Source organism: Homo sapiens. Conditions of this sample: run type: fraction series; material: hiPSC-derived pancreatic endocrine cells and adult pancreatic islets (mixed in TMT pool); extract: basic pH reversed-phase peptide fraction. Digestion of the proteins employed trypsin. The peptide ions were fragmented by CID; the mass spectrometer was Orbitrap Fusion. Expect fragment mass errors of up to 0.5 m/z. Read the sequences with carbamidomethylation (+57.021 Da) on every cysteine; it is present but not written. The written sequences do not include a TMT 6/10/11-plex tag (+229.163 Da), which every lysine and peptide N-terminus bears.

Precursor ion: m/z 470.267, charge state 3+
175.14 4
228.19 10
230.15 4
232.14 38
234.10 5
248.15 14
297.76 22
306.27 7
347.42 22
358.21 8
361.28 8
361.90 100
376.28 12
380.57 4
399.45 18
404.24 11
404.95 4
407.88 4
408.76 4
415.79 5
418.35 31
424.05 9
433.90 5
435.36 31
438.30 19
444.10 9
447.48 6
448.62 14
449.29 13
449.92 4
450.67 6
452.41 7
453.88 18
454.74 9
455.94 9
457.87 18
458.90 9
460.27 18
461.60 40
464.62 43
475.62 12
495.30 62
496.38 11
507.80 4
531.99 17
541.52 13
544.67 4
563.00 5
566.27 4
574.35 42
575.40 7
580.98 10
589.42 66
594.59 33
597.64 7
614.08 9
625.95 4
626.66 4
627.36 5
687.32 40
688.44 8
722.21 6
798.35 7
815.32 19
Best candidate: QHVQINLN(deam)GR, 0.99
Modifications: deamidation on N8 | Chemical formula: C57[13C]4H102N19[15N]O18 | Theoretical neutral mass: 1407.7786 Da | Backbone bonds with an ion: 9 of 9 | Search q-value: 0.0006 | Neutral mass: 1407.779 Da | Residues whose order the peaks leave open: none
Interpreted peaks:
175.14 4 y1
228.19 10 unassigned
230.15 4 unassigned
232.14 38 y2
234.10 5 unassigned
248.15 14 b2(2+)
297.76 22 b3(2+)
306.27 7 unassigned
347.42 22 y3
358.21 8 b1
361.28 8 unassigned
361.90 100 b4(2+)
376.28 12 unassigned
380.57 4 unassigned
399.45 18 unassigned
404.24 11 unassigned
404.95 4 unassigned
407.88 4 unassigned
408.76 4 unassigned
415.79 5 unassigned
418.35 31 b5(2+)
424.05 9 unassigned
433.90 5 unassigned
435.36 31 unassigned
438.30 19 unassigned
444.10 9 unassigned
447.48 6 unassigned
448.62 14 unassigned
449.29 13 unassigned
449.92 4 unassigned
450.67 6 unassigned
452.41 7 unassigned
453.88 18 unassigned
454.74 9 unassigned
455.94 9 unassigned
457.87 18 y8(2+)
458.90 9 unassigned
460.27 18 y4
461.60 40 unassigned
464.62 43 prec-H2O(3+)
475.62 12 b6(2+)
495.30 62 b2
496.38 11 b2 13C
507.80 4 unassigned
531.99 17 b7(2+)
541.52 13 unassigned
544.67 4 unassigned
563.00 5 unassigned
566.27 4 unassigned
574.35 42 y5
575.40 7 y5 13C
580.98 10 unassigned
589.42 66 b8(2+)
594.59 33 b3
597.64 7 unassigned
614.08 9 unassigned
625.95 4 unassigned
626.66 4 unassigned
627.36 5 unassigned
687.32 40 y6
688.44 8 y6 13C
722.21 6 unassigned
798.35 7 unassigned
815.32 19 y7